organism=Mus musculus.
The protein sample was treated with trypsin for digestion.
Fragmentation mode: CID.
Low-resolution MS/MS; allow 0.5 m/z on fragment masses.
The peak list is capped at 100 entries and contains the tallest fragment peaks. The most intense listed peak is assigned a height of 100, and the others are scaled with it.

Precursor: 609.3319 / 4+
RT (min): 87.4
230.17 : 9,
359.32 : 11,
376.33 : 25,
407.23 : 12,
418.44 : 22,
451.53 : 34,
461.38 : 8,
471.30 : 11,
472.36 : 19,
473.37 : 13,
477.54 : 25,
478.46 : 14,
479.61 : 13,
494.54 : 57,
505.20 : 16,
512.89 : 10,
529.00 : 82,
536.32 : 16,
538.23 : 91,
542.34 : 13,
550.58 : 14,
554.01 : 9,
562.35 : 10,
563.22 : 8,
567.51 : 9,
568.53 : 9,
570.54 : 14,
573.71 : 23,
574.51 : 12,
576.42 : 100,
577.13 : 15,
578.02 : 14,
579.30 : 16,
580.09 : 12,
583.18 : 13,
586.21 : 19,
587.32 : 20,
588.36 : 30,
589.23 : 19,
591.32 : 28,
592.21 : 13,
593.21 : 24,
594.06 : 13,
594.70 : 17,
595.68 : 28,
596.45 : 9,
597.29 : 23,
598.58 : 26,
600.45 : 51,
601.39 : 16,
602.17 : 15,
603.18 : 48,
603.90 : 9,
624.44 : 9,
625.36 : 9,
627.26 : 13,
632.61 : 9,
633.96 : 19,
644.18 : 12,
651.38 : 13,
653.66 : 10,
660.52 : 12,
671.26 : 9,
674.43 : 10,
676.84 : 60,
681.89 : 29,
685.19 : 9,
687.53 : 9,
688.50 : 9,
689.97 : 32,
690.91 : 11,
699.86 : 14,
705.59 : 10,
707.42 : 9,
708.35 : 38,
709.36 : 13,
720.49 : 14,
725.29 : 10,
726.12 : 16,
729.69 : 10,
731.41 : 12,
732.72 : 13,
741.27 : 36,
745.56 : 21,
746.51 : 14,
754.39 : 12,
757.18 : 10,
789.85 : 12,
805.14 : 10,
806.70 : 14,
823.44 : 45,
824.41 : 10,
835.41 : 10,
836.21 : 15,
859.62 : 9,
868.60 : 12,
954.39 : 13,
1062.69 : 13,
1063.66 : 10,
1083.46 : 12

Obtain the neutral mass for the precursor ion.
2433.298 Da, found by subtracting 1.00728 from the m/z and multiplying the difference by 4.

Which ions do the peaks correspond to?
y3: 407.23
y4: 536.32
y5: 651.38
y6: 708.35
y7: 823.44
y8: 954.39
y9: 1083.46
y12++: 689.97
y13++: 868.60
b2: 471.30
b5++: 529.00
b8+++: 451.53
b9++: 741.27
b9+++: 494.54
b10++: 806.70
b10+++: 538.23
b11+++: 576.42
y9++ or a3: 542.34
b8++ or b14+++: 676.84
y6 isotope: 709.36
y7 isotope: 824.41

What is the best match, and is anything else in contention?
IK(+229.16)VEK(+229.16)PVVEMDGDEMTR (almost certain)

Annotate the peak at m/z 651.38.
The peak at m/z 651.38 is y5: the last 5 residues (DEMTR), charge 1+.

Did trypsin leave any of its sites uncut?
1 altogether: after K2.

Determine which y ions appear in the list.
y3, y4, y5, y6, y7, y8, y9, y12 and y13.

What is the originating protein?
Isocitrate dehydrogenase [NADP], mitochondrial (Idh2, P54071), residues 44 to 60.